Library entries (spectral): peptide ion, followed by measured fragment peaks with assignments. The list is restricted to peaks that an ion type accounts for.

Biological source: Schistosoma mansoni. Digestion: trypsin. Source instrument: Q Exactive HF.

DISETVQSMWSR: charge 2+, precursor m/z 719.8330
158.091 | 70 <y1-NH3>
175.118 | 34 <y1>
201.123 | 81 <a2>
229.118 | 14 <b2>
298.139 | 6 <b3-H2O>
666.302 | 53 <y5>
776.352 | 10 <y6-H2O>
794.358 | 84 <y6>
893.425 | 46 <y7>
994.470 | 66 <y8>
1123.526 | 13 <y9>
1210.549 | 100 <y10>
P(correct): 99%

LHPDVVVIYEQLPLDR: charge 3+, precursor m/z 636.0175
136.073 | 28 <imm Y>
175.118 | 56 <y1>
250.645 | 8 <y4(2+)>
251.149 | 18 <b2>
312.155 | 16 <int. PDV>
411.223 | 8 <int. PDVV>
483.256 | 10 <y4-NH3>
500.282 | 100 <y4>
613.364 | 20 <y5>
661.366 | 19 <b6>
741.423 | 14 <y6>
760.432 | 31 <b7>
870.467 | 23 <y7>
1033.530 | 20 <y8>
P(correct): 99%

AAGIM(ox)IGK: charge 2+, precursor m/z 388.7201
84.081 | 18 <imm K-NH3>
86.097 | 62 <imm L/I>
115.086 | 100 <a2>
129.102 | 22 <y1-H2O>
130.086 | 4 <y1-NH3>
143.081 | 39 <b2>
147.113 | 18 <y1>
186.124 | 2 <y2-H2O>
200.103 | 5 <b3>
204.134 | 21 <y2>
242.150 | 3 <int. AGI>
317.218 | 23 <y3>
318.147 | 36 <int. GIM(ox)>
400.255 | 14 <y4-CH4SO>
464.253 | 35 <y4>
513.340 | 4 <y5-CH4SO>
570.359 | 50 <y6-CH4SO>
577.334 | 3 <y5>
634.358 | 46 <y6>
641.397 | 8 <y7-CH4SO>
705.395 | 7 <y7>
P(correct): 99%

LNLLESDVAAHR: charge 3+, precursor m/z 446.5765
102.055 | 11 <imm E>
110.071 | 7 <imm H>
158.092 | 5 <y1-NH3>
175.118 | 41 <y1>
199.180 | 25 <int. LL-CO>
200.139 | 31 <a2>
211.107 | 19 <b2-NH3>
215.138 | 20 <int. LE-CO>
227.175 | 9 <int. LL>
228.134 | 66 <b2>
243.133 | 10 <int. LE>
295.151 | 3 <y2-NH3>
302.134 | 2 <int. SDV>
312.177 | 12 <y2>
330.167 | 2 <int. LES>
341.218 | 19 <b3>
383.213 | 33 <y3>
433.707 | 7 <y8-H2O(2+)>
454.251 | 77 <y4>
553.319 | 51 <y5>
668.350 | 27 <y6>
737.368 | 3 <y7-H2O>
738.354 | 3 <y7-NH3>
755.378 | 76 <y7>
866.407 | 15 <y8-H2O>
884.420 | 100 <y8>
997.503 | 40 <y9>
P(correct): 99%